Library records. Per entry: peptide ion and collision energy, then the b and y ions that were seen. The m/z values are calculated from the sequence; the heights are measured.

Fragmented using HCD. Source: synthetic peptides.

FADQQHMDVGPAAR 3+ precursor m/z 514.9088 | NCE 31
[175.119,9] = y_1
[207.627,8] = y_4^2+
[219.113,26] = b_2
[236.137,3] = y_5^2+
[246.156,4] = y_2
[285.672,1] = y_6^2+
[317.193,6] = y_3
[334.140,5] = b_3
[364.162,3] = b_6^2+
[414.246,20] = y_4
[462.198,1] = b_4
[471.267,48] = y_5
[477.235,28] = y_9^2+
[487.195,6] = b_8^2+
[541.264,6] = y_10^2+
[570.336,32] = y_6
[590.257,1] = b_5
[605.293,8] = y_11^2+
[662.807,100] = y_12^2+
[685.363,35] = y_7
[698.325,87] = y_13^2+
[727.316,3] = b_6
[816.403,35] = y_8
[858.356,1] = b_7
[953.462,23] = y_9
[973.383,4] = b_8
[1072.452,1] = b_9
[1081.521,4] = y_10
[1129.473,1] = b_10

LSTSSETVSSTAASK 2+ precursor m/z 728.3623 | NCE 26
[147.113,4] = y_1
[201.123,24] = b_2
[234.145,18] = y_2
[302.171,4] = b_3
[305.182,13] = y_3
[326.169,2] = y_7^2+
[376.219,10] = y_4
[389.203,6] = b_4
[426.227,1] = y_9^2+
[476.235,5] = b_5
[477.267,10] = y_5
[534.264,3] = y_11^2+
[564.299,27] = y_6
[577.780,3] = y_12^2+
[605.278,9] = b_6
[628.304,25] = y_13^2+
[651.331,100] = y_7
[671.820,8] = y_14^2+
[706.325,6] = b_7
[750.399,48] = y_8
[805.394,5] = b_8
[851.447,86] = y_9
[892.426,3] = b_9
[980.490,49] = y_10
[1067.521,61] = y_11
[1151.543,1] = b_12
[1154.554,47] = y_12
[1222.580,1] = b_13
[1255.601,29] = y_13
[1342.633,13] = y_14

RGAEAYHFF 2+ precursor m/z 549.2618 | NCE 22
[166.086,5] = y_1
[313.155,23] = y_2
[393.188,83] = b_7^2+
[414.210,2] = b_4
[450.214,6] = y_3
[466.722,100] = b_8^2+
[485.247,2] = b_5
[613.277,1] = y_4
[648.310,20] = b_6
[684.314,2] = y_5
[785.369,36] = b_7
[932.437,1] = b_8

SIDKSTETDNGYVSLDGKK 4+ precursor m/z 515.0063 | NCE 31
[147.113,20] = y_1
[201.123,40] = b_2
[275.208,4] = y_2
[316.150,4] = b_3
[324.190,13] = y_6^2+
[332.229,16] = y_3
[373.724,11] = y_7^2+
[381.187,3] = b_7^2+
[432.886,3] = y_12^3+
[444.245,3] = b_4
[447.256,30] = y_4
[483.766,12] = y_9^2+
[489.225,3] = b_9^2+
[509.583,3] = y_14^3+
[540.788,12] = y_10^2+
[560.340,17] = y_5
[574.757,18] = b_11^2+
[581.292,6] = y_16^3+
[598.301,11] = y_11^2+
[619.634,25] = y_17^3+
[632.325,10] = b_6
[647.372,100] = y_6
[648.825,20] = y_12^2+
[657.329,5] = y_18^3+
[746.441,52] = y_7
[761.368,10] = b_7
[807.386,10] = y_15^2+
[909.504,6] = y_8
[966.525,5] = y_9
[977.442,3] = b_9
[1148.507,6] = b_11

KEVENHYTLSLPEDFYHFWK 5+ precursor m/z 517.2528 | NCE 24
[147.113,3] = y_1
[333.192,4] = y_2
[369.182,1] = b_6^2+
[401.200,3] = b_10^3+
[423.529,74] = y_9^3+
[450.714,4] = b_7^2+
[464.229,1] = y_6^2+
[480.261,6] = y_3
[486.256,1] = b_4
[501.238,13] = b_8^2+
[521.743,7] = y_7^2+
[557.780,13] = b_9^2+
[586.264,8] = y_8^2+
[601.296,56] = b_10^2+
[617.319,5] = y_4
[634.790,100] = y_9^2+
[657.838,7] = b_11^2+
[691.332,1] = y_10^2+
[737.358,2] = b_6
[780.383,2] = y_5
[900.421,1] = b_7
[927.451,2] = y_6
[1042.478,5] = y_7
[1171.521,3] = y_8

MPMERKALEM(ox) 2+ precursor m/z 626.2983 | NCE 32
[166.053,46] = y_1
[229.101,9] = b_2
[295.096,11] = y_2
[360.141,6] = b_3
[408.180,5] = y_3
[422.712,3] = b_7^2+
[446.731,1] = y_7^2+
[479.254,12] = b_8^2+
[489.184,2] = b_4
[512.252,7] = y_8^2+
[543.775,18] = b_9^2+
[560.778,100] = y_9^2+
[607.312,4] = y_5
[645.285,4] = b_5
[763.413,5] = y_6
[773.380,12] = b_6
[844.417,12] = b_7
[892.456,13] = y_7
[957.501,17] = b_8
[1023.496,22] = y_8
[1086.543,14] = b_9
[1120.549,21] = y_9

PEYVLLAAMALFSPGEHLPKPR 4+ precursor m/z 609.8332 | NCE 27
[175.119,1] = y_1
[227.103,3] = b_2
[249.163,1] = y_4^2+
[272.172,2] = y_2
[344.198,2] = y_9^3+
[373.209,1] = y_10^3+
[374.235,1] = y_6^2+
[390.166,2] = b_3
[400.267,1] = y_3
[422.231,1] = y_11^3+
[438.756,1] = y_7^2+
[459.926,5] = y_12^3+
[467.267,2] = y_8^2+
[483.605,4] = y_13^3+
[489.234,4] = b_4
[497.319,9] = y_4
[515.793,44] = y_9^2+
[527.285,6] = y_14^3+
[550.964,2] = y_15^3+
[559.309,49] = y_10^2+
[574.643,1] = y_16^3+
[602.318,9] = b_5
[612.338,1] = y_17^3+
[632.844,100] = y_11^2+
[689.385,60] = y_12^2+
[715.403,12] = b_6
[724.904,49] = y_13^2+
[737.410,1] = y_20^3+
[747.462,2] = y_6
[786.440,15] = b_7
[790.424,14] = y_14^2+
[825.943,6] = y_15^2+
[857.477,28] = b_8
[861.461,3] = y_16^2+
[988.517,5] = b_9
[1030.579,2] = y_9
[1059.554,8] = b_10
[1117.611,1] = y_10
[1172.638,1] = b_11
[1264.680,1] = y_11

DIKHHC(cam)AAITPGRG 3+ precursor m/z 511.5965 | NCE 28
[386.215,100] = y_4
[431.703,41] = b_7^2+
[467.222,80] = b_8^2+
[487.262,92] = y_5
[520.259,31] = y_10^2+
[523.764,42] = b_9^2+
[574.287,26] = b_10^2+
[588.788,56] = y_11^2+
[600.346,49] = y_6
[652.836,59] = y_12^2+
[671.383,45] = y_7
[742.421,36] = y_8

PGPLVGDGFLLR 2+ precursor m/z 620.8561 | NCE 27
[155.081,17] = b_2
[175.119,7] = y_1
[252.134,8] = b_3
[365.218,39] = b_4
[464.287,47] = b_5
[521.308,4] = b_6
[543.819,84] = y_10^2+
[572.330,23] = y_11^2+
[605.377,19] = y_5
[636.335,12] = b_7
[720.404,10] = y_6
[777.425,100] = y_7
[876.494,46] = y_8
[989.578,14] = y_9
[1086.631,9] = y_10
[1143.652,15] = y_11

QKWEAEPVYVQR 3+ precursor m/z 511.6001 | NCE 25
[175.119,4] = y_1
[283.158,9] = y_4^2+
[303.178,9] = y_2
[322.164,2] = b_5^2+
[381.219,100] = y_6^2+
[386.685,14] = b_6^2+
[402.246,18] = y_3
[435.211,20] = b_7^2+
[443.240,2] = b_3
[484.745,6] = b_8^2+
[565.309,82] = y_4
[572.283,2] = b_4
[643.320,5] = b_5
[664.378,18] = y_5
[702.867,1] = y_11^2+
[761.430,57] = y_6
[772.362,21] = b_6
[890.473,1] = y_7
[968.484,5] = b_8

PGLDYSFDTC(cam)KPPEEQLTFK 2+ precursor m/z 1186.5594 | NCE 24
[294.181,6] = y_2
[383.193,23] = b_4
[395.229,18] = y_3
[508.313,6] = y_4
[546.256,11] = b_5
[633.288,10] = b_6
[636.372,8] = y_5
[765.414,8] = y_6
[895.383,38] = b_8
[989.449,9] = b_17^2+
[991.509,5] = y_8
[995.467,35] = y_16^2+
[1039.972,13] = b_18^2+
[1052.980,8] = y_17^2+
[1088.562,100] = y_9
[1109.522,7] = y_18^2+
[1113.507,8] = b_19^2+
[1138.033,8] = y_19^2+
[1216.657,10] = y_10
[1284.557,64] = b_11
[1477.736,14] = y_12
[1592.762,11] = y_13

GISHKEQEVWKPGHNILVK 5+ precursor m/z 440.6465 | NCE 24
[147.113,23] = y_1
[171.113,19] = b_2
[246.181,12] = y_2
[258.145,4] = b_3
[293.180,18] = y_8^3+
[293.700,4] = y_5^2+
[359.265,27] = y_3
[362.229,4] = y_6^2+
[390.704,4] = b_7^2+
[395.204,3] = b_4
[439.266,100] = y_8^2+
[441.567,27] = b_11^3+
[455.225,11] = b_8^2+
[472.349,5] = y_4
[504.759,20] = b_9^2+
[538.611,26] = b_14^3+
[576.625,47] = b_15^3+
[586.392,5] = y_5
[596.353,10] = y_10^2+
[597.799,20] = b_10^2+
[602.340,12] = y_15^3+
[614.320,22] = b_16^3+
[652.015,5] = b_17^3+
[652.341,22] = b_6
[877.525,5] = y_8
[1008.511,4] = b_9